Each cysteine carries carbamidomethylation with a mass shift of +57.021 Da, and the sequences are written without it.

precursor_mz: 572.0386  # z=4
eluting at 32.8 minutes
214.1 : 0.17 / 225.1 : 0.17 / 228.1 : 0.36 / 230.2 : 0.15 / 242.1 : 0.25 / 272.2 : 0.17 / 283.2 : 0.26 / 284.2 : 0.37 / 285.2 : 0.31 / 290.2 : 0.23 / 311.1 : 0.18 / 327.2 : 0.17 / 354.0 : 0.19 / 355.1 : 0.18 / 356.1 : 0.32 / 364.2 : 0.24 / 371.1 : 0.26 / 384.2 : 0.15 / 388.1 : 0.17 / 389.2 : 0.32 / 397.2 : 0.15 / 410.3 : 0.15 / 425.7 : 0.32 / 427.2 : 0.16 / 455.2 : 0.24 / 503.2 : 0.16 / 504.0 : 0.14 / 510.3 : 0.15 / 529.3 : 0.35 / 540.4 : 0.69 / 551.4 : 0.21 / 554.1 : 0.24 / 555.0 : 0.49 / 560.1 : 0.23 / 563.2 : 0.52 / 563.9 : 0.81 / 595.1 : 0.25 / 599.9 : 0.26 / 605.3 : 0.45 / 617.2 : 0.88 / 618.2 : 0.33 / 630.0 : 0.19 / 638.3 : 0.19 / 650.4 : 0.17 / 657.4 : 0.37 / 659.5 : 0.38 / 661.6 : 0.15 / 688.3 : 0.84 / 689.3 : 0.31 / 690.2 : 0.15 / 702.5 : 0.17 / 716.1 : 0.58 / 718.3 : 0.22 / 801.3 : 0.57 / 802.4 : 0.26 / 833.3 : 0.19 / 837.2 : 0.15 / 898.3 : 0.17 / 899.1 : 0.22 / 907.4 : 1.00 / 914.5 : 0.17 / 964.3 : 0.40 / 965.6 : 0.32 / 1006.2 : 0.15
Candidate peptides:
1. AGLNVGTNQLESHYLAGGNVDR 99%
Modifications: none | Calculated mass: 2284.1196 Da | Precursor mass error: +2.5 ppm | Share of listed intensity explained: 41% | Backbone bonds with an ion: 13 of 21 | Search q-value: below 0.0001 | Observed mass: 2284.125 Da | Stretches of unproven order: A1-L3, G6-Q9, E11-H13, D21-R22
Annotated peaks:
* 617.2 = y6
* 688.3 = y7
* 540.4 = b11-H2O²⁺
* 716.1 = y13²⁺
* 801.3 = y8
* 964.3 = y9
* 659.5 = y12²⁺
* 618.2 = y6+i
* 389.2 = y3
* 356.1 = b4
* 965.6 = y18²⁺
* 689.3 = y7+i
* 802.4 = y8+i
* 242.1 = b3
* 455.2 = b5
* 290.2 = y2
* 560.1 = y5
* 214.1 = a3
* 427.2 = a5
* 503.2 = y4
* 661.6 = b13²⁺

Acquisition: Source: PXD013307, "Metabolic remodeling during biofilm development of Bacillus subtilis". Species: Bacillus subtilis subsp. subtilis NCIB 3610 = ATCC 6051 = DSM 10. The sample: strain: NCIB 3610; material: pellicle biofilm cells; time: 32 h. Proteins were proteolysed with trypsin. Fragmentation technique: HCD. The fragment scans are low resolution (about ±0.5 m/z).